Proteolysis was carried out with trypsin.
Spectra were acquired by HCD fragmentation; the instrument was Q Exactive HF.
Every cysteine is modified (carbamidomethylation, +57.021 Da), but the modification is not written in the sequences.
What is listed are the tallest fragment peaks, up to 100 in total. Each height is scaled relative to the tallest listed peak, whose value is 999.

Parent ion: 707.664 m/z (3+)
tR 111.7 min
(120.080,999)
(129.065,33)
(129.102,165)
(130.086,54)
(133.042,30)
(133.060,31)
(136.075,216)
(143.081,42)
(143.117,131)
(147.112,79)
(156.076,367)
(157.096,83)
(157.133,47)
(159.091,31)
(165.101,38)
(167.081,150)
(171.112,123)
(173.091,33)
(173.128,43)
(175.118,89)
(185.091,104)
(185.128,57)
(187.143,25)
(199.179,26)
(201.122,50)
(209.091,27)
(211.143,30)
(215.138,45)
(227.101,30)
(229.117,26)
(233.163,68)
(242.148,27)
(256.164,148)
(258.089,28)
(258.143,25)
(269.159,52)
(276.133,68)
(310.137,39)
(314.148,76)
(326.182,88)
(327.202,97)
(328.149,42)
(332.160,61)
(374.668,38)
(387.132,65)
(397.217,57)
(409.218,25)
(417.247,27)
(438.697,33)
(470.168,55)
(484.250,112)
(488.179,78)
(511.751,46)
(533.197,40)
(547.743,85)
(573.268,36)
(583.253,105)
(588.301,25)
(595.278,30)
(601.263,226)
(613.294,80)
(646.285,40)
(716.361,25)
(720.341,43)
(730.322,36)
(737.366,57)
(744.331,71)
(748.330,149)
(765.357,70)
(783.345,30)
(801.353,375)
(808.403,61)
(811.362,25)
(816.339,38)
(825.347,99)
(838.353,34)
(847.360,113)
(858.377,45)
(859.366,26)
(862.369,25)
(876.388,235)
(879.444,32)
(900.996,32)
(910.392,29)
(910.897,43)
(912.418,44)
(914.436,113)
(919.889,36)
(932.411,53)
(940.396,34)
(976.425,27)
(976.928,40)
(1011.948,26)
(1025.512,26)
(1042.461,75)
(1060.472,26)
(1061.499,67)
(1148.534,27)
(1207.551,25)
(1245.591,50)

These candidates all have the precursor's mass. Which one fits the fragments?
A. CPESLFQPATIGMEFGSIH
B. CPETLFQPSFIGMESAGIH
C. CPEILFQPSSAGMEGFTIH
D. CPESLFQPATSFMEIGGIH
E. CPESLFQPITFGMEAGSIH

Option B: CPETLFQPSFIGMESAGIH.

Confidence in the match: 99%
What each peak is: y1 at 156.076, y2 at 269.159, y3 at 326.182, y4 at 397.217, y5 at 484.250, y6 at 613.294, y7 at 744.331, y8 at 801.353, y9 at 914.436, y10 at 1061.499, y11 at 1148.534, y12 at 1245.591, b2 at 258.089, b3 at 387.132, b4 at 488.179, b5 at 601.263, b6 at 748.330, b7 at 876.388, b9 at 1060.472, b10 at 1207.551, y6-H2O at 595.278, y8-H2O at 783.345, y15-H2O++ at 808.403, b4-H2O at 470.168, b5-H2O at 583.253, b6-H2O at 730.322, b7-H2O at 858.377, b7-NH3 at 859.366, b9-H2O at 1042.461, a1 at 133.042, a5 at 573.268, int. AG at 129.065, int. IG-CO at 143.117, int. PS-CO at 157.096, int. PS-H2O at 167.081, int. IG at 171.112, int. PS at 185.091, int. TL-CO at 187.143, int. PE-H2O at 209.091, int. TL at 215.138, int. PE at 227.101, int. AGI at 242.148, int. FQ at 276.133, int. PET-H2O at 310.137, int. PSF-H2O at 314.148, int. PET at 328.149, int. PSF at 332.160, int. PETLF at 588.301, int. PETLFQ at 716.361, imm F at 120.080